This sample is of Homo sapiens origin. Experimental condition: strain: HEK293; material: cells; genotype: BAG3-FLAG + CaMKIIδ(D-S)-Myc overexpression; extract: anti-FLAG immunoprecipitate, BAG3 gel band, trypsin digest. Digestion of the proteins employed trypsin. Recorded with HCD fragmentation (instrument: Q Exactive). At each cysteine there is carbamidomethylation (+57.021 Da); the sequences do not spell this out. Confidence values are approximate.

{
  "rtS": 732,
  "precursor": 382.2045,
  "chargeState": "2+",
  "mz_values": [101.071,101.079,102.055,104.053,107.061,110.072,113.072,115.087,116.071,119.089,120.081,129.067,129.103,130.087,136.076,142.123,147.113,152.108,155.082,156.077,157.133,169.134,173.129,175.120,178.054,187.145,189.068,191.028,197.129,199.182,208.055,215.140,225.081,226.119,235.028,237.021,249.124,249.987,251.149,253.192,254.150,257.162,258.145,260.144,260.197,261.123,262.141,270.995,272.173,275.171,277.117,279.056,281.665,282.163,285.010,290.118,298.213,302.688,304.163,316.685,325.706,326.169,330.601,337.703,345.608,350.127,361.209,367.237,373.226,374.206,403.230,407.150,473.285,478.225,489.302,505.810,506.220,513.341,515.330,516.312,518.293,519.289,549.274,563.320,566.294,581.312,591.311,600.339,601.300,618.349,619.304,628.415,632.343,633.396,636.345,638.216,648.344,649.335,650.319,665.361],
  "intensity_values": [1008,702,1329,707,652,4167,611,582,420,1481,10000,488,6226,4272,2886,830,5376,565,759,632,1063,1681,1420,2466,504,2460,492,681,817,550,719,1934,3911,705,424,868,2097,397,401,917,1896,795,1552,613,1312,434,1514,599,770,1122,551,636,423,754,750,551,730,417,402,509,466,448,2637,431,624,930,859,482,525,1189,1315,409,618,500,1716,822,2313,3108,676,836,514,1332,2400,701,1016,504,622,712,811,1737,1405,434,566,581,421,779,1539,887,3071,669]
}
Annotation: [(147.11, "y1 +K"), (262.14, "y2 +D"), (361.21, "y3 +V"), (549.27, "y5 +GM"), (650.32, "y6 +T"), (215.14, "b2 +LT"), (129.10, "y1-H2O"), (130.09, "y1-NH3"), (197.13, "b2-H2O"), (254.15, "b3-H2O"), (187.15, "a2"), (290.12, "internal TGM"), (104.05, "M immonium")]
Match: LTGMVDK [almost certain, 98%]
Modifications: none
Calculated mass: 762.3946 Da
Matched intensity: 25%
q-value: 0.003
Observed mass: 762.394 Da
Cleavage: one end was not made by the enzyme
Order not fixed by the main ion series: G3-M4